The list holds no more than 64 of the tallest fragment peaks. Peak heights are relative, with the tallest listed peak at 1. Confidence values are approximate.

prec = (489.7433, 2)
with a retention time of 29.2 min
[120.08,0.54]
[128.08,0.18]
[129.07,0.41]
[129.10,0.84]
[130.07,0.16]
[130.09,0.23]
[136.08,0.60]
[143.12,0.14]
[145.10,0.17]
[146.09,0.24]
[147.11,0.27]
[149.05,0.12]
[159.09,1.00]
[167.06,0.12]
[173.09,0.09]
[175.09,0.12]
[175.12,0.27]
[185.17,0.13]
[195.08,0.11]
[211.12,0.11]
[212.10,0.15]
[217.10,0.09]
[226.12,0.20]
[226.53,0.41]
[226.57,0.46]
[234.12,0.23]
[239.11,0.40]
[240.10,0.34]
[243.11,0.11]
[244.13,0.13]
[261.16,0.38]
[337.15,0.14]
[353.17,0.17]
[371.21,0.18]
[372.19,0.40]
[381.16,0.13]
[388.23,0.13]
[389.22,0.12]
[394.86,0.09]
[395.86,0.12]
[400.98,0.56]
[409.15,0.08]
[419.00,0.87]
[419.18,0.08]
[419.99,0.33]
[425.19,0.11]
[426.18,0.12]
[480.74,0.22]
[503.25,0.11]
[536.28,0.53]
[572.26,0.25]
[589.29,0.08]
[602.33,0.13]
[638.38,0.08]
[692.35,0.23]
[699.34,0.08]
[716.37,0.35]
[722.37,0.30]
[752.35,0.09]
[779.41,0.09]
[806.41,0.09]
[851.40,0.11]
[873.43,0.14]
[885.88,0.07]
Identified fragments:
- y1, 147.11
- y2, 261.16
- y3, 389.22
- y4, 536.28
- y5, 722.37
- y1-H2O, 129.10
- y1-NH3, 130.09
- y2-NH3, 244.13
- y3-H2O, 371.21
- y3-NH3, 372.19
- y5-NH3(2+), 353.17
- b2-H2O, 239.11
- b2-NH3, 240.10
- b3-H2O, 425.19
- b3-NH3, 426.18
- b4-H2O, 572.26
- precursor-H2O(2+), 480.74
- imm F, 120.08
- imm W, 159.09
Candidate: QQWFQNK, 0.99
Modifications: none
Molecular formula: C45H63N13O12
Share of listed intensity explained: 43%
Cleavages seen: 5 of 6
From protein: Epoxide hydrolase N-terminal domain-containing protein (FOMPIDRAFT_1165064, S8E1H1)
Position in protein: 238-244
Measured neutral mass: 977.472 Da

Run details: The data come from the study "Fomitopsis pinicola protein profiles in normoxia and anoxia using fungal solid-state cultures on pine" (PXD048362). This sample is of Fomitopsis pinicola origin. Digestion was done with trypsin. Run on Orbitrap Exploris 480.